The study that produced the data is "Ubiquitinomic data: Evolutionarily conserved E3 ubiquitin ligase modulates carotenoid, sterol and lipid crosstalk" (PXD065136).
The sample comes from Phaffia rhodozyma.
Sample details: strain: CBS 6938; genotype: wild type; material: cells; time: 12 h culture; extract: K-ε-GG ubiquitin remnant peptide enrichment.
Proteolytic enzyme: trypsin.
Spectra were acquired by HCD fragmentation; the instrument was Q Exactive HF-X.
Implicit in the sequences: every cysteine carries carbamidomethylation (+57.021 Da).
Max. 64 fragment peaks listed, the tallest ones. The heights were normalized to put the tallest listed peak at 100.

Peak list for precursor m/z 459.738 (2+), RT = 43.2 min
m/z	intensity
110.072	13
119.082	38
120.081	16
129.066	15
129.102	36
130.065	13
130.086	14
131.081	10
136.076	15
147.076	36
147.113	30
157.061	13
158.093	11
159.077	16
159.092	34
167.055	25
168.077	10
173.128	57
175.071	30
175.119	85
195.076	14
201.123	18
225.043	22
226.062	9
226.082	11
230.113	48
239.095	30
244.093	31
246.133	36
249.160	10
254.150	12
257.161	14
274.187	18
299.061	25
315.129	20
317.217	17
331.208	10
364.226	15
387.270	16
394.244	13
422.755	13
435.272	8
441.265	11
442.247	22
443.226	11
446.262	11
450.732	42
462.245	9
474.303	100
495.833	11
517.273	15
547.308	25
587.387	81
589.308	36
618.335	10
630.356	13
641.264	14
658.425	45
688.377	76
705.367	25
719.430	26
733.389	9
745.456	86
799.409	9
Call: QGWTEGLK (90%)
Chemical formula: C41H63N11O13; Calculated mass: 917.4607 Da; Bond coverage: 5 of 7; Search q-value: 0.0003; Taxon: Phaffia rhodozyma; Precursor neutral mass: 917.461 Da; Residues the ladder does not order: Q1-G2, G6-L7
Peak identities:
110.072	13	?
119.082	38	?
120.081	16	?
129.066	15	?
129.102	36	y1-H2O
130.065	13	?
130.086	14	y1-NH3
131.081	10	?
136.076	15	?
147.076	36	?
147.113	30	y1
157.061	13	?
158.093	11	a2
159.077	16	?
159.092	34	imm. W
167.055	25	?
168.077	10	b2-H2O
173.128	57	?
175.071	30	?
175.119	85	?
195.076	14	?
201.123	18	?
225.043	22	?
226.062	9	?
226.082	11	?
230.113	48	?
239.095	30	?
244.093	31	?
246.133	36	?
249.160	10	?
254.150	12	?
257.161	14	?
274.187	18	?
299.061	25	?
315.129	20	?
317.217	17	y3
331.208	10	?
364.226	15	?
387.270	16	?
394.244	13	?
422.755	13	?
435.272	8	?
441.265	11	?
442.247	22	?
443.226	11	?
446.262	11	y4
450.732	42	precursor-H2O++
462.245	9	?
474.303	100	?
495.833	11	?
517.273	15	?
547.308	25	y5
587.387	81	?
589.308	36	?
618.335	10	?
630.356	13	?
641.264	14	b6-H2O
658.425	45	?
688.377	76	?
705.367	25	?
719.430	26	?
733.389	9	y6
745.456	86	?
799.409	9	?
Another precursor seems to contribute: SSSALSIVR, charge 2, m/z 460.26; its peaks: 175.071 = b2, 175.119 = y1, 274.187 = y2, 387.270 = y3, 474.303 = y4, 587.387 = y5, 658.425 = y6, 745.456 = y7